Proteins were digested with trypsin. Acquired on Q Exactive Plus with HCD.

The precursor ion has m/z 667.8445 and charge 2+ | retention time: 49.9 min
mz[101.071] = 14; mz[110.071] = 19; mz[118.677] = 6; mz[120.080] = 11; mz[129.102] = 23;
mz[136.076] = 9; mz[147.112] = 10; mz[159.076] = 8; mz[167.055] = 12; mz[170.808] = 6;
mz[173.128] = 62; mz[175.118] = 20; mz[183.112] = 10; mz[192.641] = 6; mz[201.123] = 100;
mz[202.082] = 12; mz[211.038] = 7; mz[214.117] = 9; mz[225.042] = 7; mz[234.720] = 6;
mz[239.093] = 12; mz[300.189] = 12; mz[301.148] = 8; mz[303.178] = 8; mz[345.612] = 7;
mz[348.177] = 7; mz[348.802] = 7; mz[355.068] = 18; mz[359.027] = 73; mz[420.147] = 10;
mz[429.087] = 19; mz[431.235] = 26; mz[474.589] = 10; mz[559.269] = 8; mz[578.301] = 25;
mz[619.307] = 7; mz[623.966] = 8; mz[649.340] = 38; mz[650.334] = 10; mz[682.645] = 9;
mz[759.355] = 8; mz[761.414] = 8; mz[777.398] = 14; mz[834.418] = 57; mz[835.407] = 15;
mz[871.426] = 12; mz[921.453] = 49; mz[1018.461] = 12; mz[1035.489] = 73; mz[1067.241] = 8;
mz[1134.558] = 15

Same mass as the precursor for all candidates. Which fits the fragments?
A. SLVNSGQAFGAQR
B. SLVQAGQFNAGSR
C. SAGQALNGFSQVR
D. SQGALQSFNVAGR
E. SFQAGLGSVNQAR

Candidate A.

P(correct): 99%
Fragment assignments: 201.123 -> b2 | 1035.489 -> y10 | 173.128 -> a2 | 834.418 -> y8 | 921.453 -> y9 | 649.340 -> y6 | 431.235 -> y4 | 578.301 -> y5 | 175.118 -> y1 | 1134.558 -> y11 | 101.071 -> imm Q | 777.398 -> y7 | 202.082 -> int. NS | 300.189 -> b3 | 1018.461 -> y10-NH3 | 120.080 -> imm F | 183.112 -> b2-H2O | 214.117 -> int. VN | 559.269 -> y11-NH3²⁺ | 303.178 -> y2 | 301.148 -> int. VNS